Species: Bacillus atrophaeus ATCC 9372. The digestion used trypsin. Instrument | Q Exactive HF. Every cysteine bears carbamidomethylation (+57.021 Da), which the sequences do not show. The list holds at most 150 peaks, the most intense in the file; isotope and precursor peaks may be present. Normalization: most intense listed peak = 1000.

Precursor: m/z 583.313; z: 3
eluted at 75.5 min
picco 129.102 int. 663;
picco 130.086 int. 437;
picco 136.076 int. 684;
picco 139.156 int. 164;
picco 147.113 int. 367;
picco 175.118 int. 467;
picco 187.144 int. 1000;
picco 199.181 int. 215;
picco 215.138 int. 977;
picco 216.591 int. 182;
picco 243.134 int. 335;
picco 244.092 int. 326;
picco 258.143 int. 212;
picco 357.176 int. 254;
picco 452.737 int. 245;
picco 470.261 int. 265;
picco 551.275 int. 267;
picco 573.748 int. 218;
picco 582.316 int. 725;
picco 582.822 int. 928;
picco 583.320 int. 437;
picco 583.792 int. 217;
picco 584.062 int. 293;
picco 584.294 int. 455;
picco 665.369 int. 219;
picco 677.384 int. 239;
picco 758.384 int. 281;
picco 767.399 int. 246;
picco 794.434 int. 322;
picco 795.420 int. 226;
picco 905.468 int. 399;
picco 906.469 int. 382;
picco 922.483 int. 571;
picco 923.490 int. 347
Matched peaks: 147.113 [y1], 677.384 [y7], 767.399 [y15 2+], 215.138 [b2], 129.102 [y1-H2O], 130.086 [y1-NH3], 758.384 [y15-H2O 2+], 187.144 [a2], 258.143 [int. LSG], 136.076 [imm(Y)]
Ranking:
- TILSGHDLYATGTTGLK (confidence 0.60)
Neutral mass: 1746.917 Da